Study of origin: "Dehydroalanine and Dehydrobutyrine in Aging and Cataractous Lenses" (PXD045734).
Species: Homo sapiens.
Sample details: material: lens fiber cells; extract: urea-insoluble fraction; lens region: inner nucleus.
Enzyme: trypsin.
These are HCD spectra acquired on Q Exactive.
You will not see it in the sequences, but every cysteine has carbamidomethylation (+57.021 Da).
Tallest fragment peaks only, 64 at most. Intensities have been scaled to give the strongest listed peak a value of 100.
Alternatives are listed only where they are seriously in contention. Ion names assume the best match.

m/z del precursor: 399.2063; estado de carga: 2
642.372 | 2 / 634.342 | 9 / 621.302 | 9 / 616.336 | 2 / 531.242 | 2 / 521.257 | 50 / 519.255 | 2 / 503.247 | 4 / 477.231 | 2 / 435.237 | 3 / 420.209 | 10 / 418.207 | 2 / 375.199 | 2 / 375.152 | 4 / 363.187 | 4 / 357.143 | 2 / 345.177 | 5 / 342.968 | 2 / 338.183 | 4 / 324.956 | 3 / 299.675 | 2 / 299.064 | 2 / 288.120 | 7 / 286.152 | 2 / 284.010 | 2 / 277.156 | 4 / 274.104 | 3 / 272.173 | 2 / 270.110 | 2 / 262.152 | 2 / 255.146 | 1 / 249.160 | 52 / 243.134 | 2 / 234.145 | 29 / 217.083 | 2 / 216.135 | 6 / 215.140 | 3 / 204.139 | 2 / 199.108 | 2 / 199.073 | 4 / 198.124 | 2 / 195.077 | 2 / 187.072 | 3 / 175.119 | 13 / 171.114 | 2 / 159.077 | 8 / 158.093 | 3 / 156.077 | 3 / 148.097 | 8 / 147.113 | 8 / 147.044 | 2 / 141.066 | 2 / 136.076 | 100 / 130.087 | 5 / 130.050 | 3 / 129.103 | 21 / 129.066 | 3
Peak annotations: 129.103 (y1-H2O); 130.087 (y1-NH3); 136.076 (Imm-Y); 141.066 (int(TG-H2O)); 147.113 (y1); 159.077 (int(TG)); 187.072 (int(GE)); 199.073 (int(ES-H2O)); 215.140 (int(IT)); 216.135 (y2-H2O); 217.083 (int(ES)); 234.145 (y2); 249.160 (a2); 270.110 (int(TGE-H2O)); 274.104 (int(GES)); 277.156 (b2); 288.120 (int(TGE)); 345.177 (y3-H2O); 363.187 (y3); 375.152 (int(TGES)); 420.209 (y4); 503.247 (y5-H2O); 521.257 (y5); 616.336 (y6-H2O); 634.342 (y6)
Possible peptides: {"YITGESK": "99%"}
Error: +1.7 ppm
Share of listed intensity explained: 79%
Backbone bonds with an ion: 6 of 6
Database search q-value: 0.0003